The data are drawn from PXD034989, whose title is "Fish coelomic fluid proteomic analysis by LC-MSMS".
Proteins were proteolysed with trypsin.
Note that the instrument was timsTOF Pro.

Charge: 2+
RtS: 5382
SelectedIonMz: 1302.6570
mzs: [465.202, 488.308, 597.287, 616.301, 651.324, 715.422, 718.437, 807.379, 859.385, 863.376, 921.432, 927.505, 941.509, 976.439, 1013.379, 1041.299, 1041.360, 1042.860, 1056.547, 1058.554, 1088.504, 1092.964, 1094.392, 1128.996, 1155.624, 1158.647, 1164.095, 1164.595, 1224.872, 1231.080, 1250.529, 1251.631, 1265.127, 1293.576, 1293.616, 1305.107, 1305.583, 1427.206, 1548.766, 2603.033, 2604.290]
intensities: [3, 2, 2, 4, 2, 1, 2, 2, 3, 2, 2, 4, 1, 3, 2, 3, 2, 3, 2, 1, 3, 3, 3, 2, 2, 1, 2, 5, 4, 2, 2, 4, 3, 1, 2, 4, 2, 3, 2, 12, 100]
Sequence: NYPAGISC(+57.02)SWLVTVEPDQVIEVK (90%)
Modified residues: carbamidomethylation on C8 | Calculated monoisotopic mass: 2603.2941 Da | Precursor error: +2.0 ppm | Share of listed intensity explained: 58% | Backbone bonds with an ion: 8 of 22 | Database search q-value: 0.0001 | Residues the ladder does not order: N1-Y2, P3-I6, S7-C8, S9-T13, P16-D17, Q18-V19, I20-K23
Peaks accounted for:
- 488.31: y4
- 616.30: b6
- 715.42: y6
- 863.38: b8
- 927.51: y8
- 1056.55: y9
- 1155.62: y10
- 1164.10: y21 2+
- 1548.77: b14
- 2604.29: precursor